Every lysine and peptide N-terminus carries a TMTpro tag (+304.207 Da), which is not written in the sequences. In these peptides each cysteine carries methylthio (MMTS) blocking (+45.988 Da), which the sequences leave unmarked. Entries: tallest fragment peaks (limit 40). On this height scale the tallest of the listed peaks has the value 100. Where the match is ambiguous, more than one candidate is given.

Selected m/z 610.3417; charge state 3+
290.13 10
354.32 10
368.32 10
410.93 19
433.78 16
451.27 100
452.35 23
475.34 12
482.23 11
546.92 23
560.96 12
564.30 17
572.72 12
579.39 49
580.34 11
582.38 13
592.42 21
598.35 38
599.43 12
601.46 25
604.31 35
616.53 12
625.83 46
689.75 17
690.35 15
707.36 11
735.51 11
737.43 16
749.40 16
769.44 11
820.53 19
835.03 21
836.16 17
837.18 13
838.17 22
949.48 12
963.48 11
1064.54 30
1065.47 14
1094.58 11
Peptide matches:
1. AM(+15.99)LAIEDWQK | confident
Calculated mass: 1828.0050 Da
Error: -0.9 ppm
Matched intensity: 49%
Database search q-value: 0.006
Precursor neutral mass: 1828.003 Da
Residues whose order the peaks leave open: A1-A4
Ion assignments: 451.27 -> y1, 579.39 -> y2, 625.83 -> b8^2, 604.31 -> p-18^3, 1064.54 -> b7, 452.35 -> y1+i, 820.53 -> b5, 410.93 -> b5^2, 689.75 -> b9^2, 1065.47 -> b7+i, 949.48 -> b6, 475.34 -> b6^2, 580.34 -> y2+i, 707.36 -> b4

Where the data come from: The analysed material came from Homo sapiens. Sample details: strain: neuroblastoma cell line expressing inducible ALK-BirA*; material: cells; extract: streptavidin pull-down of biotinylated proteins. Proteolysis: trypsin. The fragmentation method was CID, and the measurements were made on Orbitrap Fusion Lumos. Fragment masses are of low resolution, good to about 0.5 m/z.